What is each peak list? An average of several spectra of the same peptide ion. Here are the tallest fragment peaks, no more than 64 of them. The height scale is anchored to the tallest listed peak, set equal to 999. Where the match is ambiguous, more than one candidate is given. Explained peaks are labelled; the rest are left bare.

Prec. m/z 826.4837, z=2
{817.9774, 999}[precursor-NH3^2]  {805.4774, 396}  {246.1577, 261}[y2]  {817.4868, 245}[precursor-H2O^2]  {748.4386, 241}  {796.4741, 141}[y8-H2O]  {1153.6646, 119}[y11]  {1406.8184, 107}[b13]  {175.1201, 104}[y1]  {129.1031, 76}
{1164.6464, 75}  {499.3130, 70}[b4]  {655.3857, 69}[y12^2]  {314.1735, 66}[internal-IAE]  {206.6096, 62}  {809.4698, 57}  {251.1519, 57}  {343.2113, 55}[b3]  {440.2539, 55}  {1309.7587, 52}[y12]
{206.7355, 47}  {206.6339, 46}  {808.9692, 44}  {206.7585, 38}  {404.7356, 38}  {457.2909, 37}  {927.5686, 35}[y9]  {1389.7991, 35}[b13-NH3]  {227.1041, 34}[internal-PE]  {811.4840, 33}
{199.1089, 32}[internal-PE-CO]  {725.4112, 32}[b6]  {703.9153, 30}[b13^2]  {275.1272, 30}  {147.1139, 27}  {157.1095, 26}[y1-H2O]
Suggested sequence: SVRRPEIIAAIAEAR
Reliability: fairly confident
Formula: C71H126N24O21
Theoretical neutral mass: 1650.9529 Da
Explained intensity: 65%
Bonds covered: 5 of 14
Protein's organism: Escherichia coli
Order not shown by the fragments: S1-R3, P5-E6, I7-E13

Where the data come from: Species of origin: Escherichia coli. Note that fragmentation was by HCD.